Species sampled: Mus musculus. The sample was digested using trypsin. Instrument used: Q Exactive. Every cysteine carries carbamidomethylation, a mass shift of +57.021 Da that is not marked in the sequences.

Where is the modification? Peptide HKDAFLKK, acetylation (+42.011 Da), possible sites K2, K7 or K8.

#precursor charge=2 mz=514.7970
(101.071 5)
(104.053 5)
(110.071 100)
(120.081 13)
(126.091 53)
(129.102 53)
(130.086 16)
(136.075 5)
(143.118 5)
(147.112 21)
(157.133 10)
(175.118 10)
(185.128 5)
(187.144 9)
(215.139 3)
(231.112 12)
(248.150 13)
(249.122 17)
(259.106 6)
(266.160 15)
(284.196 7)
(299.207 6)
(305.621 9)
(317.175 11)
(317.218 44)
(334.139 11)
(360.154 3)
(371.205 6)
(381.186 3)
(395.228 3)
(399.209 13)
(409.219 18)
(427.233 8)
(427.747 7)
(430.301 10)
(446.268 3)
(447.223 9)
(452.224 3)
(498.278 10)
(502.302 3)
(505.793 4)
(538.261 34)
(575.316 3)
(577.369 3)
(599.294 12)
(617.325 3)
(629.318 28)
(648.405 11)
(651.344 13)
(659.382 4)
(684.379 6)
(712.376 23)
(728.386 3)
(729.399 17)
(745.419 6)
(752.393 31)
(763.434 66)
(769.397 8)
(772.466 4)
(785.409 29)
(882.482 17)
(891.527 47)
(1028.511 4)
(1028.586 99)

y1 at 147.112 and b7 at 882.482 can be matched with the modification on K7, but not with it on K8. On the basis of y2 at 317.218, b6 at 712.376 and y6 at 763.434, the site that fits is K7, not K2. The residue carrying it is K7: HKDAFLK(ac)K.

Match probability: 99%
Labelled peaks:
mz,ion
110.07,immonium H
1028.59,p
763.43,y6
129.10,y1-H2O
126.09,immonium K(ac)-NH3
891.53,y7
317.22,y2
712.38,b6
147.11,y1
882.48,b7
130.09,y1-NH3
266.16,b2
120.08,immonium F
248.15,b2-H2O
599.29,b5
334.14,int DAF
648.41,y5
430.30,y3
447.22,int DAFL
284.20,int LK(ac)
684.38,a6
299.21,y2-H2O
745.42,y6-H2O
143.12,immonium K(ac)
505.79,p-H2O 2+
446.27,y7 2+
577.37,y4
452.22,b4
381.19,b3
502.30,int AFLK(ac)
Another precursor seems to contribute: EFTLEFSR, 2+, precursor 514.76. Ions: y1 175.12, y3 409.22, y4 538.26, y5 651.34, y6 752.39